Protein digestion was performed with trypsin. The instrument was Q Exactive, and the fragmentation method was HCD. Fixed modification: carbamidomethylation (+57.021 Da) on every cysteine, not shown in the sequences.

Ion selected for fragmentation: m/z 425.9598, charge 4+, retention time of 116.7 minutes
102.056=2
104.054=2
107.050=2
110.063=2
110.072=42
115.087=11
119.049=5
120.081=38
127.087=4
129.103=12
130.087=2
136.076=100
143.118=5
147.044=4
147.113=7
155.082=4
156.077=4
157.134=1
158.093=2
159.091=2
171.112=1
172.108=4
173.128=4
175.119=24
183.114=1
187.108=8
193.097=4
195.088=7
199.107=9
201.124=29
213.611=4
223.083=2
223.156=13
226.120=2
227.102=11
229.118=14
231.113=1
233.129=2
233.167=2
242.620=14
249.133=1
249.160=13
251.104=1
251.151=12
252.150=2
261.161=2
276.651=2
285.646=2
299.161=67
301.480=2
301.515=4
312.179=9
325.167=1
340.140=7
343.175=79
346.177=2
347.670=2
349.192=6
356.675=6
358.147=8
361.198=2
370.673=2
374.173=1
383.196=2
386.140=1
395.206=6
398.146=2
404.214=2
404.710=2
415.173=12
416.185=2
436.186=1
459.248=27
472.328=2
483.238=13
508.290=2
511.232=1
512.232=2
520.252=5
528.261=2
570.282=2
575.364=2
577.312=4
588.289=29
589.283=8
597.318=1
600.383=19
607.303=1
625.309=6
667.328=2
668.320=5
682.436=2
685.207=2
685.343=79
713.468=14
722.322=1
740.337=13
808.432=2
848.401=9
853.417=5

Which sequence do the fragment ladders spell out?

The precursor, m/z 425.9598 with charge state 4+, has neutral mass 1699.810 Da.

From the C-terminus, the y series, with water plus one proton (19.018) as its origin:
y1 175.119: +156.101 = R
y2 312.179: +137.060 = H
y3 459.248: +147.069 = F
y4 588.289: +129.041 = E
y5 685.343: +97.054 = P
y6 848.401: +163.058 = Y
Step from the last y ion to MH+: 852.42 = a gap, left open

Reading the b ions from the N-terminus, with a proton (1.007) as the start:
b ion 358.147: +357.140 = a gap, left open
b ion 415.173: +57.026 = G
b ion 512.232: +97.059 = P
b ion 625.309: +113.077 = L/I
b ion 740.337: +115.028 = D
b ion 853.417: +113.080 = L/I

Putting the steps together: [357.140 Da]GPLDLYPEFHR. This is not a full sequence. L is written for L/I.

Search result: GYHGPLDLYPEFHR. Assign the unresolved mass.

357.140 = GYH (calculated 357.144)
The peptide's calculated mass is 1699.811 Da.

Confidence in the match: very strong, 99%
Marked peaks: immonium Y = 136.08 | y5(2+) = 343.18 | y5 = 685.34 | immonium H = 110.07 | immonium F = 120.08 | y4 = 588.29 | y3 = 459.25 | y1 = 175.12 | y5(3+) = 229.12 | b7 = 740.34 | b4 = 415.17 | internal PE = 227.10 | y6 = 848.40 | y2 = 312.18 | internal PE-CO = 199.11 | b3 = 358.15 | b3-H2O = 340.14 | internal HG = 195.09 | b6 = 625.31 | b8 = 853.42 | y5-NH3 = 668.32 | a2 = 193.10 | internal GP = 155.08 | internal GP-CO = 127.09 | immonium E = 102.06 | y1-NH3 = 158.09 | b5 = 512.23 | b7(2+) = 370.67 | y4-H2O(2+) = 285.65 | internal GPLD = 383.20 | y5-H2O = 667.33 | y4-H2O = 570.28 | internal PEF = 374.17 | internal PEFH = 511.23 | a6 = 597.32 | b7-H2O = 722.32 | b6-H2O = 607.30